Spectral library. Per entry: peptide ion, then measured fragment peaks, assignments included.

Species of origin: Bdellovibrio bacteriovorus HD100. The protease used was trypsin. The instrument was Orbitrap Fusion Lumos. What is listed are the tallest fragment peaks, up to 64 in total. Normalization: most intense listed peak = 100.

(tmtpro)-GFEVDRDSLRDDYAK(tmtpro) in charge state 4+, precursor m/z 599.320
201.6903; 1
222.1575; 2
226.8220; 23
230.1138; 1
230.1700; 6
231.1019; 1
232.1765; 2
233.1805; 3
290.1841; 1
294.1938; 2
305.2143; 7 = cleaved tag
316.7013; 1
362.2372; 5 = b1
370.1350; 1
381.2107; 1
388.2894; 6
429.7076; 5
450.3184; 2
451.3202; 28 = y1
477.1017; 2
481.3084; 3 = a2
493.9341; 2 = b10+++
499.9372; 3
514.9445; 16 = y10+++
522.3566; 23 = y2
562.2880; 13 = b7++
570.6184; 78 = b12+++
586.3088; 13 = y12+++
636.3496; 16 = y8++
638.3472; 27 = b3
654.6562; 18
662.3497; 6 = b9++
685.4202; 35 = y3
693.8615; 12 = y9++
739.7037; 18
745.0449; 52
745.3776; 100
775.3559; 16
800.4468; 4 = y4
820.9073; 10 = y11-NH3++
846.9104; 27 = b12-NH3++
852.4412; 12 = b5
855.4238; 7 = b12++
870.9498; 4
901.4134; 5
902.9197; 3
915.4760; 5 = y5
928.4435; 5 = b13-NH3++
928.9452; 6 = b13-NH3++ M+1
963.4344; 4
964.4575; 3
966.4451; 4
968.4551; 3
972.4714; 3 = b14++
1028.4875; 15
1036.4949; 22
1037.4950; 35
1040.5046; 35
1042.5120; 27
1110.5516; 1
1111.5577; 4
1114.5674; 3
1116.5706; 3
1231.5994; 2
Probability: 99%

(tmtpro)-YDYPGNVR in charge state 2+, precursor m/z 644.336
175.1188; 11 = y1
226.8175; 6
226.8337; 1
230.1701; 3
233.1795; 2
257.1609; 1 = y2-NH3
269.1243; 6 = internal PGN
274.1874; 3 = y2
305.2138; 3 = cleaved tag
340.1977; 4
368.1925; 6 = internal PGNV
371.2034; 3 = y3-NH3
440.2828; 3 = a1
445.2516; 2 = y4
455.2366; 1
465.2447; 1
468.2774; 5 = b1
482.2715; 4
503.2599; 1
508.2501; 3
525.2776; 13 = y5-NH3
531.2567; 2
542.3040; 13 = y5
582.3041; 1
583.3044; 31 = b2
635.3309; 2 = precursor-H2O++
670.3293; 1
687.3569; 5
688.3417; 7 = y6-NH3
705.3672; 100 = y6
718.3745; 4 = a3
746.3677; 20 = b3
803.3667; 2 = y7-NH3
820.3939; 6 = y7
900.4407; 5 = b5
983.4556; 2
986.4897; 1 = a6
1014.4849; 8 = b6
1055.4926; 3
1058.5034; 4
1109.5035; 10
1115.5206; 7
1126.5284; 39
1127.5292; 65
1130.5383; 35
1132.5468; 41
Probability: 99%

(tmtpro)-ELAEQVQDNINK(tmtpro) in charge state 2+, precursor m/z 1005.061
226.8255; 72
230.1695; 18
232.1755; 7
233.1794; 9
240.3047; 5
252.1974; 6
305.2145; 18 = cleaved tag
314.1998; 5
388.2876; 17
406.2610; 9 = a1
433.2566; 8
434.2573; 68 = b1
448.1089; 6
451.3191; 53 = y1
481.7047; 6
547.3419; 49 = b2
565.3630; 73 = y2
618.3787; 45 = b3
678.4452; 20 = y3
718.9553; 6
745.3425; 9
747.4192; 66 = b4
764.4456; 10
792.4896; 70 = y4
847.4876; 8 = a5
875.4779; 100 = b5
907.5175; 25 = y5
974.5496; 59 = b6
996.0564; 23 = precursor-H2O++
996.5469; 57 = precursor-NH3++
1018.5497; 18 = y6-NH3
1035.5747; 53 = y6
1102.6013; 19 = b7
1134.6390; 26 = y7
1217.6316; 47 = b8
1262.6985; 16 = y8
1331.6755; 33 = b9
1388.2744; 7
1391.7505; 13 = y9
1444.7596; 22 = b10
1462.7903; 19 = y10
1526.8510; 6
1558.8087; 16 = b11
1575.8588; 16 = y11
1576.8405; 12
1704.9011; 8
1779.9397; 14
1830.9655; 9
1831.9531; 17
1834.9575; 13
1847.9685; 34
1848.9784; 58
1851.9869; 54
1853.9973; 29
Probability: 99%